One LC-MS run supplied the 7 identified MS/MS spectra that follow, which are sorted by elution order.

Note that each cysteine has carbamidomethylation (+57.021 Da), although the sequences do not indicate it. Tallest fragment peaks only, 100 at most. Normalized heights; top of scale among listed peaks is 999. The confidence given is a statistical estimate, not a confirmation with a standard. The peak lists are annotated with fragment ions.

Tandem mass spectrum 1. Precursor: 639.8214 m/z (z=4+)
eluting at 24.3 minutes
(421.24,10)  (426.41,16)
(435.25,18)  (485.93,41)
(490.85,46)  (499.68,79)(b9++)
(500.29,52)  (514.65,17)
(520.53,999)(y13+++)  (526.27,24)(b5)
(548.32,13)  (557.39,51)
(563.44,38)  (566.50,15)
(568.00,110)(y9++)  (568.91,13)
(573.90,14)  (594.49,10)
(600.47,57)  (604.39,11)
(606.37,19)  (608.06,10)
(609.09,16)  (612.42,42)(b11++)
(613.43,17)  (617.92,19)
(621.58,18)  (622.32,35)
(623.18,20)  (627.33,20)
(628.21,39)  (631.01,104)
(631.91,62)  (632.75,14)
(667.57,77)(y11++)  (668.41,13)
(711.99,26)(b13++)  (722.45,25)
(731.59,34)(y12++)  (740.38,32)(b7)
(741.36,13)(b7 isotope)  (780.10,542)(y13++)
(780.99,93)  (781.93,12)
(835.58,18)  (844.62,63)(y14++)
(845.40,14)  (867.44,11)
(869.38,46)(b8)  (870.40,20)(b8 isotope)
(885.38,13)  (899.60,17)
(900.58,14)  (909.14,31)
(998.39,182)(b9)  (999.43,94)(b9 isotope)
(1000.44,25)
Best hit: MSHAVTIEEPQAQPQVSQTRYR (probable)

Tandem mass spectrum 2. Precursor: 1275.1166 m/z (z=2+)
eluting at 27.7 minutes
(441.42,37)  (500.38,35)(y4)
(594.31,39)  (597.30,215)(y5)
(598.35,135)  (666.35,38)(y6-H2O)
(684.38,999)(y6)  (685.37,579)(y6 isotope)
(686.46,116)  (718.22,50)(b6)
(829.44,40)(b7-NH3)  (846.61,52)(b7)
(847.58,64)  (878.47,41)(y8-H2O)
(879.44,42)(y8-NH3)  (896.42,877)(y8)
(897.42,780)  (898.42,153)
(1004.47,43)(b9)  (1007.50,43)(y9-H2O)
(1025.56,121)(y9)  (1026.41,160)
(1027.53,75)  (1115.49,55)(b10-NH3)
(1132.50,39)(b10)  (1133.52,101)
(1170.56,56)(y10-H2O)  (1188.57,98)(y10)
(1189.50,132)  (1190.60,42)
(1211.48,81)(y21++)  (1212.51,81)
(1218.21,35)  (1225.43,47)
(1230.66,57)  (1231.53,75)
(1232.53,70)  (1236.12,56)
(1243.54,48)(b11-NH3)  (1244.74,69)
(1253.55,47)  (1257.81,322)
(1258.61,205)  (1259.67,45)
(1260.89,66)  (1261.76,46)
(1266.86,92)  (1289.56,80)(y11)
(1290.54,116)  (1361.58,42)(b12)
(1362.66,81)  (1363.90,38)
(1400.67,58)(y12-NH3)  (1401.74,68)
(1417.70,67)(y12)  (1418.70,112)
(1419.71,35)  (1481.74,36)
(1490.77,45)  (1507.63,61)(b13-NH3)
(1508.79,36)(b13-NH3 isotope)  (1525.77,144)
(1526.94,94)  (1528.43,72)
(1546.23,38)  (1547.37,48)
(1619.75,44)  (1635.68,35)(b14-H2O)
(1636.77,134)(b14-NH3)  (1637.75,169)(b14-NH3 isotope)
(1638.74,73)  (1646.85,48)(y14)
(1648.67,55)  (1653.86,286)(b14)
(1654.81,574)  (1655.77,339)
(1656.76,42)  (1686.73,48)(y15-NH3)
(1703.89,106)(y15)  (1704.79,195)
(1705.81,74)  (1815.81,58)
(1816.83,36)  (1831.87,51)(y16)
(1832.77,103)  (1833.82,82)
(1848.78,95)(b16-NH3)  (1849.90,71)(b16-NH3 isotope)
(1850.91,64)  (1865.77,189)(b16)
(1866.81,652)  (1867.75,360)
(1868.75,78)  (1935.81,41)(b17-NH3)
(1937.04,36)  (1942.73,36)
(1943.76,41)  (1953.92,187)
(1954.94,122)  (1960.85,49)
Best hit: KNTVFQQGTQQTYEPDSPPEVR (secure)

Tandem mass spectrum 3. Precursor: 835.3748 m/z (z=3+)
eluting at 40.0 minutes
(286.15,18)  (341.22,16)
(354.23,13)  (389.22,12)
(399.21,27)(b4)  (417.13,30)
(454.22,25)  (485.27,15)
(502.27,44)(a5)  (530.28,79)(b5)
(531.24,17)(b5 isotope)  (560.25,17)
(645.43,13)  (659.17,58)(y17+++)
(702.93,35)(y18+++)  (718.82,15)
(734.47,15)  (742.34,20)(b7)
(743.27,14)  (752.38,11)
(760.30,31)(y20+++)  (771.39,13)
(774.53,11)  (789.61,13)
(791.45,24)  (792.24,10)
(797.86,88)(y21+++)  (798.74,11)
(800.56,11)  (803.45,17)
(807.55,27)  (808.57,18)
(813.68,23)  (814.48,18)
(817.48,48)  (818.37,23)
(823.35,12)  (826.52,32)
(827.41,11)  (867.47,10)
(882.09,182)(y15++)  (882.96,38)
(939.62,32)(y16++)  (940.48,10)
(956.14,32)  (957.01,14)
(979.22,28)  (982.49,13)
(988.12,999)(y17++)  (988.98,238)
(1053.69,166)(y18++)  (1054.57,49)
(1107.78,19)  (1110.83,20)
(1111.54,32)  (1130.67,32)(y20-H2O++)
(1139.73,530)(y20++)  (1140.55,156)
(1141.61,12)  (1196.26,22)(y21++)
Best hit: ILGDMPDPTQFGIHDDTM(ox)EAER (secure)

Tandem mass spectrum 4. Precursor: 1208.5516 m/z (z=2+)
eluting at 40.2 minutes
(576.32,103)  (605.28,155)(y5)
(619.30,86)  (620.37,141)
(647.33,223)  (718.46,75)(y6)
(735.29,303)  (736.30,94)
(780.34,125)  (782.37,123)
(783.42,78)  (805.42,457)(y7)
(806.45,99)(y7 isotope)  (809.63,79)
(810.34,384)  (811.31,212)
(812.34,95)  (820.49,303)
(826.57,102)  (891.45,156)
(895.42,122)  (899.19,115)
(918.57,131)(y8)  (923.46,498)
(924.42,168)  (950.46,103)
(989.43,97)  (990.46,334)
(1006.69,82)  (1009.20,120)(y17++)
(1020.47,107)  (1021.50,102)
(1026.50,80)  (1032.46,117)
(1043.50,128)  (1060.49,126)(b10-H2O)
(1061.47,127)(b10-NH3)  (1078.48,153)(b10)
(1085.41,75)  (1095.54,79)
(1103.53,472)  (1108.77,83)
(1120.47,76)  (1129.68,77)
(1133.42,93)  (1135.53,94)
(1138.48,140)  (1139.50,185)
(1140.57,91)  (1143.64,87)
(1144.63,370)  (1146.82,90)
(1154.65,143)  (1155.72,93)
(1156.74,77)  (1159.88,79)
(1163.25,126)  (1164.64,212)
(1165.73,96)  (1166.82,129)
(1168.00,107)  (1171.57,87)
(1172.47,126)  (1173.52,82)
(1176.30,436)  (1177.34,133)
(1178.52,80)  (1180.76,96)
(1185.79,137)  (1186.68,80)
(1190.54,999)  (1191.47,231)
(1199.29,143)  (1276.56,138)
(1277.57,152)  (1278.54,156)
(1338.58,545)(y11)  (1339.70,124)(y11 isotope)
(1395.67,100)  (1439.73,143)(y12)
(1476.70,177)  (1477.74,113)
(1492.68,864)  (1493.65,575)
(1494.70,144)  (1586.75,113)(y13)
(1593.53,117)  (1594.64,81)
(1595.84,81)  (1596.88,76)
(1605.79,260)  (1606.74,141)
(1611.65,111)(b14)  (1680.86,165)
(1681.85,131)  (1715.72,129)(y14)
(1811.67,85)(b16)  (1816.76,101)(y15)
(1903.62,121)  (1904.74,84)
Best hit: VDNALSTEM(ox)TPCYISLSEDVR (secure)

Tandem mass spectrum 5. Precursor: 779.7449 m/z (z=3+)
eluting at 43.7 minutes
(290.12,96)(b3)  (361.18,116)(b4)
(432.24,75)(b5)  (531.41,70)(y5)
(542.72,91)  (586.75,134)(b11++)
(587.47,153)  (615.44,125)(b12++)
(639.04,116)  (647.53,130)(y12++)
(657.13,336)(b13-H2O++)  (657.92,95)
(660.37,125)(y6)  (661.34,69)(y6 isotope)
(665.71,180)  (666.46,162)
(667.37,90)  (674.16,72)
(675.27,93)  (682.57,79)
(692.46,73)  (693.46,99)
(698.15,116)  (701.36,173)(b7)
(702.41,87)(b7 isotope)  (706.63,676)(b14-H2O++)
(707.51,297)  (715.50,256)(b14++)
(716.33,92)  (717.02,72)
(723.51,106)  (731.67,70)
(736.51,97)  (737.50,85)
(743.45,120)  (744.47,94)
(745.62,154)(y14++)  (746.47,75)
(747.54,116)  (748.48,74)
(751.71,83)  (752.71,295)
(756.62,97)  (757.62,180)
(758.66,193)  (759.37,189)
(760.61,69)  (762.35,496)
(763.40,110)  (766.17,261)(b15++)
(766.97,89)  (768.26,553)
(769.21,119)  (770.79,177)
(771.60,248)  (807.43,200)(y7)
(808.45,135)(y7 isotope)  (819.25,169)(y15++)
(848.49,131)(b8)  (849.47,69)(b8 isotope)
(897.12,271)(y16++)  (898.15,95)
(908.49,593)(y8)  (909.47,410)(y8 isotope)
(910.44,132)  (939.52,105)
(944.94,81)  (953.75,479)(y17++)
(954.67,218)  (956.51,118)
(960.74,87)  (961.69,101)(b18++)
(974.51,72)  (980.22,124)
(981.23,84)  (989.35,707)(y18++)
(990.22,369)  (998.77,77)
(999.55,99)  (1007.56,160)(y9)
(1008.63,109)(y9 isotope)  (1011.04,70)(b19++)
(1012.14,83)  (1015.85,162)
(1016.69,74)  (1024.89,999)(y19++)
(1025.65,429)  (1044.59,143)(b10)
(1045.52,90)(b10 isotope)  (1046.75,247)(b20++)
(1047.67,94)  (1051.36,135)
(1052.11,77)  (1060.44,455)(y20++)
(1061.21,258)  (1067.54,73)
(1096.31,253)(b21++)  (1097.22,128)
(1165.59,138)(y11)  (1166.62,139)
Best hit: M(ox)AAAALRFPVQGTVTFEDVAVK (secure)

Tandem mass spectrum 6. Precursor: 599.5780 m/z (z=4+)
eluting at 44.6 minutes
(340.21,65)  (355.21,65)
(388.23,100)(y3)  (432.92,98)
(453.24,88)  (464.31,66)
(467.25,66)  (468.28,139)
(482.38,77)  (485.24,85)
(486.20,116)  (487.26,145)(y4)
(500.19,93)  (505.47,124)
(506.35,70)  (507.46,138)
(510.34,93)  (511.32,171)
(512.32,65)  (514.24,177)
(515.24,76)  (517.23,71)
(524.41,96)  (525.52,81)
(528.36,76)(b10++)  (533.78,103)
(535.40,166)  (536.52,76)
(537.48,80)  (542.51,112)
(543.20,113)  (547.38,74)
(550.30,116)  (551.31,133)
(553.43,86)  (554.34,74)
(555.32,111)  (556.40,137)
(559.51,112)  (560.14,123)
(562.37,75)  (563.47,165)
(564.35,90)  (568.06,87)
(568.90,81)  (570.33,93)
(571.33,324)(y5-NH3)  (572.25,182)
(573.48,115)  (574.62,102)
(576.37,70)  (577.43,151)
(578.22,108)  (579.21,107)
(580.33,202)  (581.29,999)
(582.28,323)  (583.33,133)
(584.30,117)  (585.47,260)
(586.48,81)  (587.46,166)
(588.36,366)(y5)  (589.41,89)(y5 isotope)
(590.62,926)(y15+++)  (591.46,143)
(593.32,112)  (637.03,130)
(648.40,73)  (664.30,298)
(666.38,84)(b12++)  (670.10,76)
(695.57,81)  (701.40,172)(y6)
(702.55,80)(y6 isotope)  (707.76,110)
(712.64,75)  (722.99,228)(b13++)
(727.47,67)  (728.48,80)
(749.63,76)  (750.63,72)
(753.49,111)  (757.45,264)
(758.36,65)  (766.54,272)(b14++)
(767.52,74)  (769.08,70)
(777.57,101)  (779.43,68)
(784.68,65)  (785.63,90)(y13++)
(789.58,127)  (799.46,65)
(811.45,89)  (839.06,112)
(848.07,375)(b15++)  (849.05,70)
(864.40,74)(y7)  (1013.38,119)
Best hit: TNSHGETVKTLYLSYLTVLQK (probable)

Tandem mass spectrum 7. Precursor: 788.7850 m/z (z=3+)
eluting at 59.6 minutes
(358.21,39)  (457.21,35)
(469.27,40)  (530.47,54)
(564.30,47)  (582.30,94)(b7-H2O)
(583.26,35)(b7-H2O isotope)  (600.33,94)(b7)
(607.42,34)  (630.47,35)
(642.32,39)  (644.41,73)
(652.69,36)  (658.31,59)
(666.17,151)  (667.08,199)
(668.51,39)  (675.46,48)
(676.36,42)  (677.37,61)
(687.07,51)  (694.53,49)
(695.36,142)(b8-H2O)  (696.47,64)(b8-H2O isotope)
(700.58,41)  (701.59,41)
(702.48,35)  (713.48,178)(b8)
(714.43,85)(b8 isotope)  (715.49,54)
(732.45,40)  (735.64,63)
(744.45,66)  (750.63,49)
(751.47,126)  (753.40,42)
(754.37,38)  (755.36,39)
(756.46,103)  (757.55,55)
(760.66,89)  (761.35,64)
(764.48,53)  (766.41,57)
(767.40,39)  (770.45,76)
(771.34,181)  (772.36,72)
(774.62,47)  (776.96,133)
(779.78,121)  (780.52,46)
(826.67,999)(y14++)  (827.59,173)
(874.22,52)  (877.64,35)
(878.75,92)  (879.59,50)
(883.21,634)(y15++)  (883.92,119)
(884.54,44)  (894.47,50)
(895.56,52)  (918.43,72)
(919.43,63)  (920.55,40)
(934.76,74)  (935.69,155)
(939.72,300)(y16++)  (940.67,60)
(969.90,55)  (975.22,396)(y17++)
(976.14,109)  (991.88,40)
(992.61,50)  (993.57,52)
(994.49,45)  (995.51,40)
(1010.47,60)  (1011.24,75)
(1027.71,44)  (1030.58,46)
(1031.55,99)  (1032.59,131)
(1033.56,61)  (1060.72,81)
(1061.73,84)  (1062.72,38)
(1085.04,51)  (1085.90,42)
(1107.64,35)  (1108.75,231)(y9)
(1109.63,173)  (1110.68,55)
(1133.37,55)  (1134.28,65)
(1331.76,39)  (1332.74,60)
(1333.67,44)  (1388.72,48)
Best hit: AATTAALLSPFLVPMLLEQIHK (probable)

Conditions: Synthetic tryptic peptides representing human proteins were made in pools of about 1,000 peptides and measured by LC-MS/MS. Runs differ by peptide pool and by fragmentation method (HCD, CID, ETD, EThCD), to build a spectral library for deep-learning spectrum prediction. The sample: run type: standard; material: synthetic tryptic peptide pool. How were the spectra acquired? On Orbitrap Fusion ETD, using CID. Fragment tolerance: 0.5 m/z. These are synthetic peptides, not a digest.